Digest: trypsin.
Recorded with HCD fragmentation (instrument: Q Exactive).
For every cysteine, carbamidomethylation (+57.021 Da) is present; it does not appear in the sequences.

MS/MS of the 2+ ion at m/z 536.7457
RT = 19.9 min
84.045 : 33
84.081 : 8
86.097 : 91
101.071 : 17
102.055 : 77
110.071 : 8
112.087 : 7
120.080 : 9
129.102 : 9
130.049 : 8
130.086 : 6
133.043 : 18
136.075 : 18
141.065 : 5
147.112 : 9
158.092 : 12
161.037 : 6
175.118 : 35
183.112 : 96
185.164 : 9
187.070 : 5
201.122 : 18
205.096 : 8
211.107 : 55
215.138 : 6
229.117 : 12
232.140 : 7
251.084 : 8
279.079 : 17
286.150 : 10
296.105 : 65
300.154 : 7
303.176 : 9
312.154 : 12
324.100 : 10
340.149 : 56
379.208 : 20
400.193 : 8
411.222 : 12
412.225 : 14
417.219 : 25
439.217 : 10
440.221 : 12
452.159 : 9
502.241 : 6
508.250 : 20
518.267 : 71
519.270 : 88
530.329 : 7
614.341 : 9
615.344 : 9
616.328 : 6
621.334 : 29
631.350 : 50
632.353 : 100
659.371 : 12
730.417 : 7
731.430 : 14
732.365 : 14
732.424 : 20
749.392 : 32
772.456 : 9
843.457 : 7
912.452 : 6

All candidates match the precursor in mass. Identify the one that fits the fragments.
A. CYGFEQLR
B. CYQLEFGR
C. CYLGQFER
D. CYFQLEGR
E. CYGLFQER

Best fit: B

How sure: confident, 99%
Peak identities:
imm(E-H2O)	84.05
imm(L/I)	86.10
imm(Q)	101.07
imm(E)	102.06
imm(R-NH3)	112.09
imm(F)	120.08
a1	133.04
imm(Y)	136.08
y1-NH3	158.09
y1	175.12
y2	232.14
a2	296.11
b2	324.10
y3	379.21
b3	452.16
y4	508.25
y5	621.33
y6-NH3	732.37
y6	749.39
y7	912.45